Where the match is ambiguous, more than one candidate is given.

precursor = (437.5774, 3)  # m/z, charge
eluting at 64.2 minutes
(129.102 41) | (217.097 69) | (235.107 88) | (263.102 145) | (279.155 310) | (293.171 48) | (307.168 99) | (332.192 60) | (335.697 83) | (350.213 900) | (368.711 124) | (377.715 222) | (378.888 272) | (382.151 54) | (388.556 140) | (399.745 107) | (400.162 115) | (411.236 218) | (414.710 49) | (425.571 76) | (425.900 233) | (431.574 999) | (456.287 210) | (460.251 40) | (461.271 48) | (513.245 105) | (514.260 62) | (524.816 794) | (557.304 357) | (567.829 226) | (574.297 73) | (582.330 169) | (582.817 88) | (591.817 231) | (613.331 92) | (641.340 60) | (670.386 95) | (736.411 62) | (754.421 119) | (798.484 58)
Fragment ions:
| m/z | ion |
|---|---|
| 129.102 | y1-H2O |
| 235.107 | a2 |
| 263.102 | b2 |
| 279.155 | y5^2+ |
| 332.192 | y3 |
| 335.697 | y6^2+ |
| 350.213 | y9^3+ |
| 368.711 | b6-H2O^2+ |
| 377.715 | b6^2+ |
| 382.151 | b3-H2O |
| 388.556 | y10^3+ |
| 399.745 | y7^2+ |
| 400.162 | b3 |
| 431.574 | prec-H2O^3+ |
| 456.287 | y8^2+ |
| 460.251 | y4 |
| 513.245 | b4 |
| 524.816 | y9^2+ |
| 557.304 | y5 |
| 574.297 | b10-NH3^2+ |
| 582.330 | y10^2+ |
| 582.817 | b10^2+ |
| 641.340 | b5 |
| 670.386 | y6 |
| 736.411 | b6-H2O |
| 754.421 | b6 |
| 798.484 | y7 |
Sequence: FDHIKLPQANK
Assignment confidence: 0.99
PTMs: none
Monoisotopic mass: 1309.7143 Da
Matched intensity: 77%
Backbone bonds with an ion: 9 of 10
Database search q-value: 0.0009
From protein: Bcl-2-associated transcription factor 1 (Bclaf1, Q8K019)
Position in protein: 587-597
Species: Mus musculus
Precursor neutral mass: 1309.710 Da

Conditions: Sample source (organism): Mus musculus. Experimental condition: strain: mouse embryonic stem cells; material: nuclear extract; treatment: DSSO cross-linking; extract: anti-ARID1A immunoprecipitation, high-pH reversed-phase fractionated. The digesting enzyme was trypsin. Instrument: Orbitrap Fusion Lumos (fragmentation by CID).